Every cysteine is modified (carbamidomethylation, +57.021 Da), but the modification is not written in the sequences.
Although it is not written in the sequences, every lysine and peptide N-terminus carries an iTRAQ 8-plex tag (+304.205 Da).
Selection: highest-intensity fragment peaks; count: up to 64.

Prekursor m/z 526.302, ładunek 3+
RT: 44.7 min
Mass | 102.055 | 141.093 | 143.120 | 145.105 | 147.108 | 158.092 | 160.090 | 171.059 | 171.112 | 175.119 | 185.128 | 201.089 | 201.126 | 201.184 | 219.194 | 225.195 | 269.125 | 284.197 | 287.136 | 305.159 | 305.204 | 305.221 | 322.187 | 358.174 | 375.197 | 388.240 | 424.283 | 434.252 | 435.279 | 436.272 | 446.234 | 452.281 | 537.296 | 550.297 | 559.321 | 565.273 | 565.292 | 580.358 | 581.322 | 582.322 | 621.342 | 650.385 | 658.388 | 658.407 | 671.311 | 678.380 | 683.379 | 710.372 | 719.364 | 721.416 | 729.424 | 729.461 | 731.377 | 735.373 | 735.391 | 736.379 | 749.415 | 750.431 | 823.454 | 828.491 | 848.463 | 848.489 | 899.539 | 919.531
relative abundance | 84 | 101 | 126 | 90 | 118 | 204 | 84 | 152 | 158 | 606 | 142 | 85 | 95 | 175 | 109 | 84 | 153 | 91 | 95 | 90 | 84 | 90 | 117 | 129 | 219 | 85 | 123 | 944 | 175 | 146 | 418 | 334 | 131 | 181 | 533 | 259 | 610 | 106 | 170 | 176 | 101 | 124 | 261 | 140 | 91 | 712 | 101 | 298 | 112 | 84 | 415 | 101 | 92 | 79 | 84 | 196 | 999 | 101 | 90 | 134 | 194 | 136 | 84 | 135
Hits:
- EMLAVAVLAAER: 0.99
Explained intensity: 58%
Bond coverage: 10 of 11
Source protein: Golgi-resident adenosine 3',5'-bisphosphate 3'-phosphatase (Bpnt2, Q80V26)
Location: 63-74
Neutral mass: 1575.884 Da
Order taken from the database: A10-E11
Peak annotations: immonium E 102.06 | y1-NH3 158.09 | int(AV) 171.11 | y1 175.12 | int(LA) 185.13 | int(LAV) 284.20 | y2-NH3 287.14 | y3-NH3 358.17 | y3 375.20 | b1 434.25 | y4 446.23 | a2 537.30 | y5 559.32 | b2 565.29 | a3 650.39 | y6 658.39 | b3 678.38 | a4 721.42 | y7 729.42 | b4 749.42 | y8 828.49 | b5 848.49 | y9 899.54 | b6 919.53

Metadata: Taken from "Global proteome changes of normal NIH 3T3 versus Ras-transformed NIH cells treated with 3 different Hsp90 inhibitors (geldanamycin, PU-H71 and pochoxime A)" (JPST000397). Origin (species): Mus musculus. Sample conditions: material: cultured fibroblast cells; time: 24 h treatment; medium: DMEM with 10% fetal bovine serum; mixed in run: normal NIH-3T3 and Ras-transformed NIH-3T3 cells treated with vehicle (DMSO), geldanamycin, PU-H71 or pochoxime A. The peptides result from digestion with trypsin. The experiment used TripleTOF 5600 as its mass spectrometer.